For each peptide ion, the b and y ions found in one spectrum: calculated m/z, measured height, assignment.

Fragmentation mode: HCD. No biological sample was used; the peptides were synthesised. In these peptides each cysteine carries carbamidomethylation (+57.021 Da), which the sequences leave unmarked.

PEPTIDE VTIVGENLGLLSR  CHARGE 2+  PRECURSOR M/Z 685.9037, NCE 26
- mz 175.119 h 3 ion y1
- mz 201.123 h 17 ion b2
- mz 262.151 h 10 ion y2
- mz 314.207 h 20 ion b3
- mz 375.235 h 9 ion y3
- mz 413.276 h 12 ion b4
- mz 470.297 h 2 ion b5
- mz 488.319 h 4 ion y4
- mz 529.304 h 11 ion y10^2
- mz 545.341 h 22 ion y5
- mz 585.846 h 20 ion y11^2
- mz 599.340 h 2 ion b6
- mz 636.370 h 4 ion y12^2
- mz 658.425 h 7 ion y6
- mz 713.383 h 2 ion b7
- mz 772.468 h 14 ion y7
- mz 826.467 h 4 ion b8
- mz 883.488 h 1 ion b9
- mz 901.510 h 14 ion y8
- mz 958.532 h 100 ion y9
- mz 996.572 h 1 ion b10
- mz 1057.600 h 52 ion y10
- mz 1170.684 h 14 ion y11
- mz 1271.732 h 2 ion y12

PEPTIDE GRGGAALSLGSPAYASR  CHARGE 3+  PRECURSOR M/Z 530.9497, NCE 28
- mz 175.119 h 3 ion y1
- mz 262.151 h 2 ion y2
- mz 292.169 h 3 ion b7^2
- mz 332.674 h 59 ion y6^2
- mz 335.685 h 11 ion b8^2
- mz 376.190 h 8 ion y7^2
- mz 392.227 h 3 ion b9^2
- mz 399.210 h 3 ion b5
- mz 420.738 h 8 ion b10^2
- mz 464.254 h 4 ion b11^2
- mz 470.247 h 24 ion b6
- mz 496.251 h 24 ion y4
- mz 567.289 h 21 ion y5
- mz 583.331 h 34 ion b7
- mz 664.341 h 100 ion y6
- mz 665.349 h 30 ion b15^2
- mz 670.363 h 65 ion b8
- mz 751.373 h 26 ion y7
- mz 783.447 h 13 ion b9
- mz 808.395 h 93 ion y8
- mz 840.469 h 16 ion b10
- mz 921.479 h 8 ion y9
- mz 927.501 h 20 ion b11
- mz 1008.511 h 6 ion y10

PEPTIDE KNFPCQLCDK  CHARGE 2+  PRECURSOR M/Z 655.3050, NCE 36
- mz 147.113 h 15 ion y1
- mz 243.145 h 16 ion b2
- mz 262.140 h 15 ion y2
- mz 390.214 h 17 ion b3
- mz 422.170 h 38 ion y3
- mz 460.702 h 15 ion y7^2
- mz 534.236 h 4 ion y8^2
- mz 535.254 h 26 ion y4
- mz 647.297 h 10 ion b5
- mz 663.313 h 13 ion y5
- mz 823.344 h 21 ion y6
- mz 888.440 h 2 ion b7
- mz 920.396 h 100 ion y7
- mz 1067.465 h 24 ion y8
- mz 1163.497 h 1 ion b9
- mz 1181.508 h 12 ion y9

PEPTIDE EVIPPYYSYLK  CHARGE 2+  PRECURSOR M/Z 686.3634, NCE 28
- mz 147.113 h 6 ion y1
- mz 229.118 h 36 ion b2
- mz 342.202 h 5 ion b3
- mz 467.239 h 5 ion y7^2
- mz 510.292 h 2 ion y4
- mz 515.766 h 100 ion y8^2
- mz 572.308 h 2 ion y9^2
- mz 673.356 h 2 ion y5
- mz 836.419 h 2 ion y6
- mz 933.472 h 16 ion y7
- mz 1030.524 h 88 ion y8
- mz 1143.609 h 5 ion y9

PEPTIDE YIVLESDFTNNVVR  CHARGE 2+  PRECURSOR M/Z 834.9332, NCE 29
- mz 175.119 h 17 ion y1
- mz 274.187 h 9 ion y2
- mz 277.155 h 100 ion b2
- mz 373.256 h 4 ion y3
- mz 376.223 h 53 ion b3
- mz 487.299 h 5 ion y4
- mz 489.307 h 5 ion b4
- mz 601.342 h 12 ion y5
- mz 618.350 h 2 ion b5
- mz 647.325 h 2 ion y11^2
- mz 702.389 h 20 ion y6
- mz 820.409 h 2 ion b7
- mz 849.458 h 30 ion y7
- mz 964.485 h 23 ion y8
- mz 1051.517 h 83 ion y9
- mz 1180.559 h 73 ion y10
- mz 1293.643 h 62 ion y11
- mz 1392.712 h 46 ion y12

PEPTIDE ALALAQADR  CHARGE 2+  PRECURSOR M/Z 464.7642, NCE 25
- mz 175.119 h 6 ion y1
- mz 185.128 h 74 ion b2
- mz 256.166 h 59 ion b3
- mz 280.643 h 3 ion y5^2
- mz 290.146 h 3 ion y2
- mz 337.185 h 6 ion y6^2
- mz 361.183 h 10 ion y3
- mz 369.250 h 9 ion b4
- mz 372.704 h 10 ion y7^2
- mz 429.246 h 4 ion y8^2
- mz 440.287 h 4 ion b5
- mz 489.242 h 31 ion y4
- mz 560.279 h 90 ion y5
- mz 673.363 h 50 ion y6
- mz 744.400 h 100 ion y7

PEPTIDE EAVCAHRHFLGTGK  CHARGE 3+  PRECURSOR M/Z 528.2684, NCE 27
- mz 147.113 h 7 ion y1
- mz 201.087 h 21 ion b2
- mz 204.134 h 7 ion y2
- mz 362.203 h 14 ion y4
- mz 475.287 h 14 ion y5
- mz 526.791 h 36 ion y9^2
- mz 562.310 h 36 ion y10^2
- mz 622.356 h 14 ion y6
- mz 642.325 h 100 ion y11^2
- mz 691.859 h 93 ion y12^2
- mz 718.846 h 29 ion b13^2
- mz 727.378 h 29 ion y13^2

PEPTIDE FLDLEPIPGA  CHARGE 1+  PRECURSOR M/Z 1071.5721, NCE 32
- mz 244.129 h 100 ion y3
- mz 261.160 h 8 ion b2
- mz 357.213 h 2 ion y4
- mz 376.187 h 42 ion b3
- mz 454.266 h 5 ion y5
- mz 489.271 h 6 ion b4
- mz 618.313 h 10 ion b5
- mz 715.366 h 12 ion b6
- mz 828.450 h 3 ion b7

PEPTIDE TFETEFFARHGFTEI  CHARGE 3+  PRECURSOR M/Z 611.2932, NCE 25
- mz 132.102 h 8 ion y1
- mz 249.123 h 22 ion b2
- mz 362.192 h 2 ion y3
- mz 378.166 h 3 ion b3
- mz 539.277 h 1 ion y9^2
- mz 612.812 h 3 ion y10^2
- mz 662.309 h 7 ion b11^2
- mz 677.333 h 4 ion y11^2
- mz 703.341 h 1 ion y6
- mz 727.857 h 25 ion y12^2
- mz 735.844 h 4 ion b12^2
- mz 786.367 h 2 ion b13^2
- mz 792.378 h 100 ion y13^2
- mz 850.889 h 9 ion b14^2
- mz 859.442 h 2 ion y7
- mz 865.912 h 17 ion y14^2
- mz 930.479 h 2 ion y8
- mz 1077.548 h 1 ion y9

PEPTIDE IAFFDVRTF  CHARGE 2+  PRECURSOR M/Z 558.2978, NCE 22
- mz 166.086 h 5 ion y1
- mz 185.128 h 57 ion b2
- mz 332.197 h 23 ion b3
- mz 392.703 h 2 ion y6^2
- mz 423.235 h 7 ion y3
- mz 466.237 h 61 ion y7^2
- mz 475.758 h 3 ion b8^2
- mz 479.265 h 3 ion b4
- mz 501.756 h 4 ion y8^2
- mz 522.303 h 16 ion y4
- mz 594.292 h 5 ion b5
- mz 637.330 h 45 ion y5
- mz 784.399 h 56 ion y6
- mz 849.462 h 6 ion b7
- mz 931.467 h 100 ion y7
- mz 950.509 h 2 ion b8
- mz 1002.504 h 33 ion y8

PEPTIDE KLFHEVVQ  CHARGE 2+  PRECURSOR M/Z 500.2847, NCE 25
- mz 147.076 h 99 ion y1
- mz 242.186 h 2 ion b2
- mz 246.145 h 44 ion y2
- mz 328.182 h 4 ion b5^2
- mz 345.213 h 1 ion y3
- mz 377.716 h 19 ion b6^2
- mz 389.255 h 5 ion b3
- mz 427.250 h 32 ion b7^2
- mz 474.256 h 5 ion y4
- mz 526.314 h 10 ion b4
- mz 611.315 h 10 ion y5
- mz 655.356 h 12 ion b5
- mz 754.425 h 51 ion b6
- mz 758.383 h 7 ion y6
- mz 853.493 h 100 ion b7
- mz 871.467 h 7 ion y7